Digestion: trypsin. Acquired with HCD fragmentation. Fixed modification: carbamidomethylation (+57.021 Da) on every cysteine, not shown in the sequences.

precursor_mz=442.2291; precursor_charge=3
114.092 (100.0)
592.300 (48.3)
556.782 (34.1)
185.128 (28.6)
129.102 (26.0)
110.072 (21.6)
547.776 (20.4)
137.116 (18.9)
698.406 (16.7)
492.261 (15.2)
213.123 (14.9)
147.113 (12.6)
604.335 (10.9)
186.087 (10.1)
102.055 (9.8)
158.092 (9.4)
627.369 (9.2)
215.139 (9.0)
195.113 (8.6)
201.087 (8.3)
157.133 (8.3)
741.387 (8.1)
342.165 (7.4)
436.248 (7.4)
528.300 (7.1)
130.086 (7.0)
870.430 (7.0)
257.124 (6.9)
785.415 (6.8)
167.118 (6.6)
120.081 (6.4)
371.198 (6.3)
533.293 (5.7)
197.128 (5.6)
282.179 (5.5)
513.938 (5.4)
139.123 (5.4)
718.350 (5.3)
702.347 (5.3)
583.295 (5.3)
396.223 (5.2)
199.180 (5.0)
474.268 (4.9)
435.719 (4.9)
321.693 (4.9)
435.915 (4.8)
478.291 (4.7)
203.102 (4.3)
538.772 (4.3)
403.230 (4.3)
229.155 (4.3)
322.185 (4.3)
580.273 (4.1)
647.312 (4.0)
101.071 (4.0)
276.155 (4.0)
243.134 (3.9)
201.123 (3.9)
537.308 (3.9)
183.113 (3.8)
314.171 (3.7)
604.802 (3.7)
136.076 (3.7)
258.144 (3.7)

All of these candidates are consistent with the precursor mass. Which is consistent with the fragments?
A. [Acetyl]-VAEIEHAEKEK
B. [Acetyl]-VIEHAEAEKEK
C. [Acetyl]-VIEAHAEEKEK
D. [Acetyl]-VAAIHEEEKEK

A - [Acetyl]-VAEIEHAEKEK. Matched fragment ions of the b and y series: 13 for A, 5 for B, 6 for C and 6 for D.

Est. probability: 99%
Marked peaks: {"114.092": "a1", "592.300": "y10^2", "556.782": "y9^2", "185.128": "a2", "129.102": "y1-H2O", "110.072": "Imm-H", "547.776": "y9-H2O^2", "492.261": "y8^2", "213.123": "b2", "147.113": "y1", "604.335": "y5", "102.055": "Imm-E", "215.139": "internal-EI-CO", "195.113": "b2-H2O", "201.087": "internal-AE", "741.387": "y6", "342.165": "b3", "130.086": "y1-NH3", "870.430": "y7", "371.198": "y6^2", "533.293": "y4", "583.295": "y10-H2O^2", "435.719": "y7^2", "276.155": "y2", "243.134": "internal-EI", "314.171": "a3", "258.144": "y2-H2O"}